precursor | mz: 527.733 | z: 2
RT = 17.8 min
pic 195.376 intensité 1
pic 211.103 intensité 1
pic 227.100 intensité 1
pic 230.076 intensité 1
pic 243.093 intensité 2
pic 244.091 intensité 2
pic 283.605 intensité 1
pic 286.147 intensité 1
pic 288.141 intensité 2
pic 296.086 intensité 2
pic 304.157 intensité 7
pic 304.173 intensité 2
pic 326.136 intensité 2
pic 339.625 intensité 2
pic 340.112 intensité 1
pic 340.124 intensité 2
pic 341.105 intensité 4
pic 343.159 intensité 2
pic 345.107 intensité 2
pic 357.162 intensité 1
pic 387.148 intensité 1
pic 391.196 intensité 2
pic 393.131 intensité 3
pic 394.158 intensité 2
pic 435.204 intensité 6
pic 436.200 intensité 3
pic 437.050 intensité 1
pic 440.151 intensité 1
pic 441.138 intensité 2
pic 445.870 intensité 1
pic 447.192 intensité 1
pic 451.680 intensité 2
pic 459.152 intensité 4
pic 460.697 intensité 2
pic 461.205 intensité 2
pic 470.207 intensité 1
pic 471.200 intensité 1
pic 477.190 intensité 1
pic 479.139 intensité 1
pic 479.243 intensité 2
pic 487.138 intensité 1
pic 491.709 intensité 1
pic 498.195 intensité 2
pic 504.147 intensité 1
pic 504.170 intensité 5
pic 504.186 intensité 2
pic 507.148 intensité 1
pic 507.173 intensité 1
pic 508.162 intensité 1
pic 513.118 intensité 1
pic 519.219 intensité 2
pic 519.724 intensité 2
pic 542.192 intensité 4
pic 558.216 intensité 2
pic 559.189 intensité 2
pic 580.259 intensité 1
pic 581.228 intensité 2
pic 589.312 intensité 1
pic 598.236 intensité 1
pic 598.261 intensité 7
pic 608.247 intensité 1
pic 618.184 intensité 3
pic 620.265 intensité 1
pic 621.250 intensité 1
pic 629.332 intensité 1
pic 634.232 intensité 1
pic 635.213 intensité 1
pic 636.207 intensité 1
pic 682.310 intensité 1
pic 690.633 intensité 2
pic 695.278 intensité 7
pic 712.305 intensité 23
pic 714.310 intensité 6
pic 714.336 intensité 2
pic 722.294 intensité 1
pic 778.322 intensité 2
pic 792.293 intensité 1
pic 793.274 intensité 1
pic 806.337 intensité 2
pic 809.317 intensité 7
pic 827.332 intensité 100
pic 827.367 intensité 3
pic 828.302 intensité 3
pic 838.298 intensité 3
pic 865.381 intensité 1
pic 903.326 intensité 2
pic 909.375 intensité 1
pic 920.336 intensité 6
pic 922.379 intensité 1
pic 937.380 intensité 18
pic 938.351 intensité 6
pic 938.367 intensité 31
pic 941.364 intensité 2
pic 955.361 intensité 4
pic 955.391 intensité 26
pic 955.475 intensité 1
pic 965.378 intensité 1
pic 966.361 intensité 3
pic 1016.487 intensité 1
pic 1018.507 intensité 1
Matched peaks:
304.157 → y2
435.204 → y3
598.261 → y4
712.305 → y5
827.332 → y6
955.391 → y7
343.159 → b3
620.265 → b5
286.147 → y2-H2O
580.259 → y4-H2O
581.228 → y4-NH3
695.278 → y5-NH3
809.317 → y6-H2O
937.380 → y7-H2O
938.367 → y7-NH3
326.136 → b3-NH3
519.219 → parent-NH3++
230.076 → int DN
244.091 → int QD
Sequence: VQDNYMER
Confidence: firm
Other candidates: -
PTMs: none; Elemental formula: C43H67N13O16S; Calculated mass: 1053.4549 Da; Share of listed intensity explained: 61%; Cleavages seen: 6 of 7; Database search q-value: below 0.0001; Organism: Caulobacter vibrioides; Precursor neutral mass: 1053.451 Da; Stretches of unproven order: E7-R8

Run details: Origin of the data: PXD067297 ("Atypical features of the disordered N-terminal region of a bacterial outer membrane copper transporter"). The analysed material came from Caulobacter vibrioides NA1000. Experimental condition: strain: NA1000; medium: PYE. Protease: trypsin. Instrument: timsTOF Pro.